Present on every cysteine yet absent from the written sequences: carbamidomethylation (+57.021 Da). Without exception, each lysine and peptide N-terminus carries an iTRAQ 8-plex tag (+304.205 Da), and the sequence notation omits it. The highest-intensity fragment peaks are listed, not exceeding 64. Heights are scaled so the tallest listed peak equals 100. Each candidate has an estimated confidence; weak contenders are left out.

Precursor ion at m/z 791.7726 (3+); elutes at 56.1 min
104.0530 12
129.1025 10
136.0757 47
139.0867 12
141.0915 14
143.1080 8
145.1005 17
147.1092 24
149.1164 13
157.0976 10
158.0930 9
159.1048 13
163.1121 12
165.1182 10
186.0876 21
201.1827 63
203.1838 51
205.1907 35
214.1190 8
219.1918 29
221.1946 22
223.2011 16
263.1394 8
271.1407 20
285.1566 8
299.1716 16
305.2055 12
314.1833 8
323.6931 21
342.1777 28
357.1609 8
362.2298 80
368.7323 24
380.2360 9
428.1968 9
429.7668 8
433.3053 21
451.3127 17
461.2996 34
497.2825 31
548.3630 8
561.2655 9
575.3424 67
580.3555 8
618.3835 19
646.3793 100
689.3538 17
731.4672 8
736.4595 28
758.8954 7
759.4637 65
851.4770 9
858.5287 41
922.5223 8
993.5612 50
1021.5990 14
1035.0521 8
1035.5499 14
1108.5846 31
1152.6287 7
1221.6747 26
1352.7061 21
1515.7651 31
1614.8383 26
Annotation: 451.3127 = y1 +K, 580.3555 = y2 +E, 736.4595 = y3 +R, 368.7323 = y3^2, 851.4770 = y4 +D, 922.5223 = y5 +A, 993.5612 = y6 +A, 497.2825 = y6^2, 1108.5846 = y7 +D, 1221.6747 = y8 +I, 1352.7061 = y9 +M, 1515.7651 = y10 +Y, 1614.8383 = y11 +V, 362.2298 = b1 +G, 461.2996 = b2 +V, 575.3424 = b3 +N, 646.3793 = b4 +A, 759.4637 = b5 +I, 858.5287 = b6 +V, 1021.5990 = b7 +Y, 1152.6287 = b8 +M, 433.3053 = a2, 618.3835 = a4, 731.4672 = a5, 158.0930 = int(NA-CO), 186.0876 = int(NA), 214.1190 = int(VN), 263.1394 = int(VY), 285.1566 = int(VNA), 299.1716 = int(NAI), 104.0530 = imm M, 136.0757 = imm Y
First choice: GVNAIVYMIDAADREK
Estimated confidence: 99%
Modified residues: only the fixed ones
Molecular formula: C90[13C]14H173N27[15N]2O31S
Mass error: -1.0 ppm
Share of listed intensity explained: 62%
Observed mass: 2372.296 Da
Order not shown by the fragments: none

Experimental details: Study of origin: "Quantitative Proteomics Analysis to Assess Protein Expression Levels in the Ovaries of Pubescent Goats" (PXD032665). Taxonomy: Capra hircus. Experimental condition: strain: Anhui white goat; material: ovary; itraq mix: prepubertal and pubertal ovaries. Protease: trypsin. Instrument for these spectra: Q Exactive HF.